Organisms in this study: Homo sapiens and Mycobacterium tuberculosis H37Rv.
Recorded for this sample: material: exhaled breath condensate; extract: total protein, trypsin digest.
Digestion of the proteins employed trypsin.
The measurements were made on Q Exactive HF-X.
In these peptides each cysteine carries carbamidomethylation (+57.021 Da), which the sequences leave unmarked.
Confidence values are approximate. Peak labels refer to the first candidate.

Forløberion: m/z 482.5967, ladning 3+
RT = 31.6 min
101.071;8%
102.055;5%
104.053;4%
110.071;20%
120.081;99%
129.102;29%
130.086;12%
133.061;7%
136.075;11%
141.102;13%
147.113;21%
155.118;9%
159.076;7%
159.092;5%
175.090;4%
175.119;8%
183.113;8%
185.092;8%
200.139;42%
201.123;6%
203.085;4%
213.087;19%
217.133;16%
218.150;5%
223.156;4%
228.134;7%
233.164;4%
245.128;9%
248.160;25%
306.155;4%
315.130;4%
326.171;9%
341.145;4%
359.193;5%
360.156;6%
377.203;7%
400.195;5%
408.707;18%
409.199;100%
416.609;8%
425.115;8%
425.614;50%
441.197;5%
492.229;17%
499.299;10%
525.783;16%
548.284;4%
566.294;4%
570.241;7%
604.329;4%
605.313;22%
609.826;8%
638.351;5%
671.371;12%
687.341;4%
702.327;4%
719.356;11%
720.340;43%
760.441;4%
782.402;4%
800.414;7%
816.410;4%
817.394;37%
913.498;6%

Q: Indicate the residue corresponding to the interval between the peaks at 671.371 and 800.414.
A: The step is 129.043; glutamate (E) has residue mass 129.043 and matches it.

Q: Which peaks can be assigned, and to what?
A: immonium Q = 101.071, immonium E = 102.055, immonium H = 110.071, y1-H2O = 129.102, y1-NH3 = 130.086, y1 = 147.113, a2 = 200.139, y2-NH3 = 201.123, y2 = 218.150, b2 = 228.134, y9²⁺ = 525.783, y11²⁺ = 609.826, y6 = 671.371, y7-H2O = 782.402, y7 = 800.414, y8 = 913.498

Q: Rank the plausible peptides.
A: NIPAHLEPQDLAK (firm, 99%)

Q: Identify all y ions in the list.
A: y1, y2, y6, y7, y8, y9 and y11.

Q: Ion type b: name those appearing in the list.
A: b2.

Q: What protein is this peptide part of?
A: ATPase BagA (bagA, P9WKX5, Mycobacterium tuberculosis), residues 242 to 254.

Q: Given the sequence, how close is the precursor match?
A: The theoretical m/z is 482.5964, which gives an error of +0.6 ppm.